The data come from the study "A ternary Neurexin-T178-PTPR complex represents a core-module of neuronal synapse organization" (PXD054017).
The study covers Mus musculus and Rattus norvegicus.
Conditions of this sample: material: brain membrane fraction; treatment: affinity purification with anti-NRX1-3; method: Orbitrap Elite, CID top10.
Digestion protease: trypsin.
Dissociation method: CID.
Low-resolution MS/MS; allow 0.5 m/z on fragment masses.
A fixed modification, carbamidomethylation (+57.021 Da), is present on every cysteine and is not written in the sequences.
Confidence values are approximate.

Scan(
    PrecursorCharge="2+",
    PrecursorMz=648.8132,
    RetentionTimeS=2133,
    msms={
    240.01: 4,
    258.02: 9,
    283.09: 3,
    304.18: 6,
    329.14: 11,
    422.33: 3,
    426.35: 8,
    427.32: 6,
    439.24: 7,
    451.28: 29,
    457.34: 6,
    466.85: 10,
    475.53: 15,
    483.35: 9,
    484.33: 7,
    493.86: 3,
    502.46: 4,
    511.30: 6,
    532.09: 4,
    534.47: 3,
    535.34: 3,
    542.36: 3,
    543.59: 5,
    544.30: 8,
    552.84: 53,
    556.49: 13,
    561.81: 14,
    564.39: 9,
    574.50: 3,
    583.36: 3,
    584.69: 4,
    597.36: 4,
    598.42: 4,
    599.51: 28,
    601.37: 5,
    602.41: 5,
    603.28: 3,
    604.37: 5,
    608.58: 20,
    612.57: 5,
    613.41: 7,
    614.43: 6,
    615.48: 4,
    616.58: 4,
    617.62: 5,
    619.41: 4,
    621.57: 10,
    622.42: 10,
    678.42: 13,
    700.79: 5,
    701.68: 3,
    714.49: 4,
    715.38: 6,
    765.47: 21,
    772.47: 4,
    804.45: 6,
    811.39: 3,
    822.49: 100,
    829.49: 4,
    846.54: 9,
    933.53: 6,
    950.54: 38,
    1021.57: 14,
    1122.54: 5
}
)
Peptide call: SSTAQGSNIFER
Estimated confidence: 99%
Elemental formula: C53H85N17O21
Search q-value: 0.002
Species: Mus musculus
Precursor neutral mass: 1295.612 Da
Order not shown by the fragments: E11-R12
What each peak is: 304.18 = y2, 329.14 = b4-H2O, 451.28 = y3, 457.34 = b5-H2O, 466.85 = y8-H2O²⁺, 511.30 = y9²⁺, 552.84 = y10-H2O²⁺, 561.81 = y10²⁺, 564.39 = y4, 601.37 = b7-H2O, 619.41 = b7, 678.42 = y5, 715.38 = b8-H2O, 765.47 = y6, 804.45 = y7-H2O, 822.49 = y7, 829.49 = b9-NH3, 846.54 = b9, 933.53 = y8-NH3, 950.54 = y8, 1021.57 = y9